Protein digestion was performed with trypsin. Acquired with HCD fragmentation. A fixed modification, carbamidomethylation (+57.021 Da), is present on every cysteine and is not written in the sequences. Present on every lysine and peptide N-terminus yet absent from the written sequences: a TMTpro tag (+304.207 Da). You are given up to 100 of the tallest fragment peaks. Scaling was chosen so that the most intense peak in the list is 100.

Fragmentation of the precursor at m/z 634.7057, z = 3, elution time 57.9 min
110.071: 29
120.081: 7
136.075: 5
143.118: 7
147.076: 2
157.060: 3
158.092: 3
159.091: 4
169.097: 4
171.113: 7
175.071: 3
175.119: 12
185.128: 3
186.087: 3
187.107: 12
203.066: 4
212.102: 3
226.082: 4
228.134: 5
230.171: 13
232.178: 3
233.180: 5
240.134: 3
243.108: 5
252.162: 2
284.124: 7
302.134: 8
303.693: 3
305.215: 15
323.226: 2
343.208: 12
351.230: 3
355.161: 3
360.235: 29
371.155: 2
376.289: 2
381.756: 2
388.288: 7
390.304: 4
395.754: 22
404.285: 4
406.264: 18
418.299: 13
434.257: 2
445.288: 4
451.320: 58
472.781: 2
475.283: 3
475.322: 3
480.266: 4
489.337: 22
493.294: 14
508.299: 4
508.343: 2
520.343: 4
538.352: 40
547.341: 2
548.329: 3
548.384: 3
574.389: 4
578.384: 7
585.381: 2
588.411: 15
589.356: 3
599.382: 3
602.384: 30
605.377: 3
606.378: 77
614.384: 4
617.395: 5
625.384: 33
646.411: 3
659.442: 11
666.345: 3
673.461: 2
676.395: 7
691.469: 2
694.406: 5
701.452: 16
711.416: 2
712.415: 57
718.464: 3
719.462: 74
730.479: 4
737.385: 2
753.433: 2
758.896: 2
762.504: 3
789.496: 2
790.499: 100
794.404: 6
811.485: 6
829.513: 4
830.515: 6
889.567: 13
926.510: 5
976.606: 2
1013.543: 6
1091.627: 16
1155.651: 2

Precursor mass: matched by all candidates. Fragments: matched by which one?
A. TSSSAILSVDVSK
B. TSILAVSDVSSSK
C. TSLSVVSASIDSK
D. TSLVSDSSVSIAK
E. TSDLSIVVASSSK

Candidate B. b and y ions matched to peaks: 4 for A, 15 for B, 5 for C, 4 for D and 6 for E.

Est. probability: 0.99
Assigned peaks: internal AV-28 at 143.118; internal SS-28 at 147.076; internal SS-18 at 157.060; internal VS-18 at 169.097; internal AV at 171.113; internal SS at 175.071; internal LA at 185.128; internal VS at 187.107; internal SD at 203.066; internal VSD-18 at 284.124; internal VSD at 302.134; tag ion at 305.215; b1 at 406.264; y1 at 451.320; b2-18 at 475.283; b2 at 493.294; y2-18 at 520.343; y2 at 538.352; a3 at 578.384; b3 at 606.378; y3 at 625.384; a4 at 691.469; y4-18 at 694.406; b4-18 at 701.452; y4 at 712.415; b4 at 719.462; a5 at 762.504; b5 at 790.499; y5 at 811.485; b6 at 889.567; y6 at 926.510; b7 at 976.606; y7 at 1013.543; b8 at 1091.627